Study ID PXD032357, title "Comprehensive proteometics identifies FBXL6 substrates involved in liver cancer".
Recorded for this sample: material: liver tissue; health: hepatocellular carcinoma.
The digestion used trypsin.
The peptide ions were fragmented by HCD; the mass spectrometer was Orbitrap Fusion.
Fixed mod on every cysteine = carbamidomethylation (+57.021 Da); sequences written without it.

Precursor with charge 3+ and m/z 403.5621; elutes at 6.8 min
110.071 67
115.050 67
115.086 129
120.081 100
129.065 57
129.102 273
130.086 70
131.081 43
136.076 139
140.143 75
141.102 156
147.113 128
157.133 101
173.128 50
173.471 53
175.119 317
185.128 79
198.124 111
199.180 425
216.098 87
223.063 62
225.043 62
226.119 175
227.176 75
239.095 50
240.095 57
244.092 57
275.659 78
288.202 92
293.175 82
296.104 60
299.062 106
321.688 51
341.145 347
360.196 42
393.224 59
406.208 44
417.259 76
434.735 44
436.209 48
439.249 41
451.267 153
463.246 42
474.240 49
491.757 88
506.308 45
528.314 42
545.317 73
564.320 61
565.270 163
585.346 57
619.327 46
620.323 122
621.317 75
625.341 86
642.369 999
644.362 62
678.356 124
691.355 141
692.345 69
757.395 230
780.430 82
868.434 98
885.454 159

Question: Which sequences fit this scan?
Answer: LLPQDPQK(gg)R
How sure: 0.99

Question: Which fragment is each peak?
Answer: 175.119: y1, 199.180: a2, 227.176: b2, 321.688: y4^2, 341.145: internal-PQD, 417.259: y2, 491.757: y7^2, 545.317: y3, 625.341: y4-NH3, 642.369: y4, 757.395: y5, 868.434: y6-NH3, 885.454: y6

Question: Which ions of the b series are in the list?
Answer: b2.

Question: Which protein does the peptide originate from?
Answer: Maleylacetoacetate isomerase (Gstz1, Q9WVL0), residues 88 to 96.